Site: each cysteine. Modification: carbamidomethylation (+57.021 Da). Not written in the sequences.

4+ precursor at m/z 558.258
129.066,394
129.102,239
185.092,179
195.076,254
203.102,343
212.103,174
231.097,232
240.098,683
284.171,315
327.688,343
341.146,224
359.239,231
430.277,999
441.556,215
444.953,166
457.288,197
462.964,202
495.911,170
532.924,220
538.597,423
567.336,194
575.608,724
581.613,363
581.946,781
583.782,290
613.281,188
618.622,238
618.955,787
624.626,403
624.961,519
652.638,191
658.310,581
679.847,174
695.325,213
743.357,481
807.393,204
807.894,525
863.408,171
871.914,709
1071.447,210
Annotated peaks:
ion	m/z
y3	359.239
y4	430.277
y5	567.336
y5^2	284.171
y6^2	327.688
y11^2	583.782
y12^3	441.556
y13^2	743.357
y13^3	495.911
y14^2	807.393
y14^3	538.597
y15^2	871.914
y15^3	581.613
y16^3	624.626
y17^3	658.310
y15-NH3^2	863.408
b2-H2O	240.098
b3-H2O	341.146
internal-TE-CO	203.102
internal-PN	212.103
internal-TE	231.097
y16^3 iso1	624.961
Best hit: EQTEEQYRPNGDESHAALR
Match confidence: very high, 99%
Not ruled out: none close
Molecular formula: C91H140N30O36
Calculated mass: 2229.0047 Da
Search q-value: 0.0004
Protein match: Flagellar M-ring protein (fliF, P25798)
Measured neutral mass: 2229.003 Da
Stretches of unproven order: E1-Q2, P9-E13, A17-R19

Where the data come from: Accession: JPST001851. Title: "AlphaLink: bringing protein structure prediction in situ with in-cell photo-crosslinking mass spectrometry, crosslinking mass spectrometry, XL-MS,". The biological material was derived from Escherichia coli. Experimental condition: run type: fraction series; strain: K12; material: cells; treatment: photo-leucine labelling and in-cell UV crosslinking; dose: 0.75 mM photo-leucine; time: 22 h growth; medium: M9 minimal medium with 0.2% glucose; extract: membrane fraction, crosslinked peptides enriched by SCX and SEC; fraction: SCX20_SEC10. The protease used was trypsin. The experiment used Orbitrap Fusion Lumos as its mass spectrometer.